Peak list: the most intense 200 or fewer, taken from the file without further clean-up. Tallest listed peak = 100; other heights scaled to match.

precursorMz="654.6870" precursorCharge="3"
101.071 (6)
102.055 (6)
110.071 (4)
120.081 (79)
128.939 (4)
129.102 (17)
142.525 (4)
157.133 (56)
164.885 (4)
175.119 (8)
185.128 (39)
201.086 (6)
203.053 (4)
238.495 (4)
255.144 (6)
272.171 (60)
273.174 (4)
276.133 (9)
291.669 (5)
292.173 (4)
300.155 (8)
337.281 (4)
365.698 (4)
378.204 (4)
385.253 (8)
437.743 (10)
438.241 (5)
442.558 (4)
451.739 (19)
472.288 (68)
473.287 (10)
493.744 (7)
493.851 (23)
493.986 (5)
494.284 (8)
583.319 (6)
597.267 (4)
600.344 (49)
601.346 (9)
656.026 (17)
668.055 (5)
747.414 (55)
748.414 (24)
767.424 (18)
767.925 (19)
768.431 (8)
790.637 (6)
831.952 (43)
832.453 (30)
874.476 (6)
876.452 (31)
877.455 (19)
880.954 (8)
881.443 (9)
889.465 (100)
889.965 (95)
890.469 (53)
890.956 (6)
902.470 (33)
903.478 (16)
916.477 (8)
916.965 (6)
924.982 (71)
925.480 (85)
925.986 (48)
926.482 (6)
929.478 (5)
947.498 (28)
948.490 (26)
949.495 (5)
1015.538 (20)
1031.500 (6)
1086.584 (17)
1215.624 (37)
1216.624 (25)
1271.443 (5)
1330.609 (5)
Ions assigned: 175.119: y1; 272.171: y2; 385.253: y3; 472.288: y4; 600.344: y5; 747.414: y6; 876.452: y7; 947.498: y8; 767.424: y13^2; 831.952: y14^2; 889.465: y15^2; 924.982: y16^2; 185.128: b2; 300.155: b3; 378.204: b7^2; 902.470: b8; 451.739: b8^2; 1015.538: b9; 1086.584: b10; 1215.624: b11; 255.144: y2-NH3; 583.319: y5-NH3; 291.669: y5-H2O^2; 365.698: y6-NH3^2; 929.478: y8-H2O; 880.954: y15-NH3^2; 916.477: y16-NH3^2; 157.133: a2; 874.476: a8; 201.086: internal-AE; 276.133: internal-FQ; 101.071: Imm-Q; 102.055: Imm-E; 120.081: Imm-F; 273.174: y2+i; 473.287: y4+i; 601.346: y5+i; 748.414: y6+i; 767.925: y13^2+i; 768.431: y13^2+2i; 832.453: y14^2+i; 877.455: y7+i; 889.965: y15^2+i; 890.469: y15^2+2i; 903.478: b8+i; 925.480: y16^2+i; 925.986: y16^2+2i; 926.482: y16^2+3i; 1216.624: b11+i
Rank 1: IADEGRLFLAEFQSIPR
Match probability: 99%
Mods: none; Elemental formula: C89H140N24O26; Mass error: +1.1 ppm; Intensity explained: 87%; Bond coverage: 14 of 16; Species: Homo sapiens; Stretches of unproven order: G5-L7

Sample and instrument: Species: Homo sapiens. The study asks which proteins released by acute myeloid leukemia blasts, either as soluble secreted factors or in extracellular vesicles such as exosomes, might mediate apoptosis resistance as measured by the Anti-Apoptotic Index. This part holds 10 runs in two series (A and B, five each). Secretome and extracellular vesicle proteins from AML blast cultures were analysed by LC-MS/MS on a Q Exactive. Sample details: clinical group: acute myeloid leukemia; method: Q Exactive LC-MS/MS. The enzyme used for digestion was trypsin. The data were collected using HCD fragmentation.